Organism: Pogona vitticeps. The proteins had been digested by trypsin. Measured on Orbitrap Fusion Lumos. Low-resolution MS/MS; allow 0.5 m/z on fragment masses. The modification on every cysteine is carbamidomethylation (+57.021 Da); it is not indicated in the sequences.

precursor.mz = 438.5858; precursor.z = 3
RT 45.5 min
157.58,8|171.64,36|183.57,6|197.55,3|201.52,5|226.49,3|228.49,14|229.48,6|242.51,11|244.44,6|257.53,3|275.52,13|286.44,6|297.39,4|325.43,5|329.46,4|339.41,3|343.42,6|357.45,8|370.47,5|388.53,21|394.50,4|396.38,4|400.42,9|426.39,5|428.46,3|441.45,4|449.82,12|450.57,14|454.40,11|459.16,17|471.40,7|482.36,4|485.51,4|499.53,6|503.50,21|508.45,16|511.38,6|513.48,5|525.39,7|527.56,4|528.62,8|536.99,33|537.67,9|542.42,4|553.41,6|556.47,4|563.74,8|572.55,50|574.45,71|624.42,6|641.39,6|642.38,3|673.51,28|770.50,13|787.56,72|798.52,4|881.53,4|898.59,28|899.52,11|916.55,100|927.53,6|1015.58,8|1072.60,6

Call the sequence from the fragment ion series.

The precursor has m/z 438.5858 and charge 3+, which gives a neutral mass of 1312.736 Da.

Take water plus a proton (19.018) as the start and read the y series from the C-terminus:
y2 275.52: +256.50 = maybe K/Q + K/Q
y3 388.53: +113.01 = L/I
y4 503.50: +114.97 = D
y5 574.45: +70.95 = A
y6 673.51: +99.06 = V
y7 787.56: +114.05 = N
y8 916.55: +128.99 = E
y9 1015.58: +99.03 = V
y10 1072.60: +57.02 = G
Gap from the last y ion to MH+: 241.14 = tentatively K/Q + L/I, order unknown

Start at 1.007 (a proton) and follow the b series from the N-terminus:
b 527.56: +526.55 = a gap of unknown composition
b 641.39: +113.83 = N

Together the steps give [241.14]GVENVADL[256.50], with each open stretch written as its mass. Each L may be isoleucine.

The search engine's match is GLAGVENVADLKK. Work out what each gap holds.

The gap of 241.14 is GLA, calculated 241.143.
The gap of 256.50 is KK, calculated 256.190.
Calculated mass 1312.735 Da; observed 1312.736 Da.

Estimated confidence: 99%
Explained peaks:
275.52	y2+
388.53	y3+
503.50	y4+
574.45	y5+
673.51	y6+
787.56	y7+
394.50	y7++
916.55	y8+
459.16	y8++
1015.58	y9+
508.45	y9++
1072.60	y10+
536.99	y10++
572.55	y11++
527.56	b6+
641.39	b7+
556.47	y5-H2O+
770.50	y7-NH3+
449.82	y8-H2O++
898.59	y8-H2O+ or a10+
642.38	b7+ isotope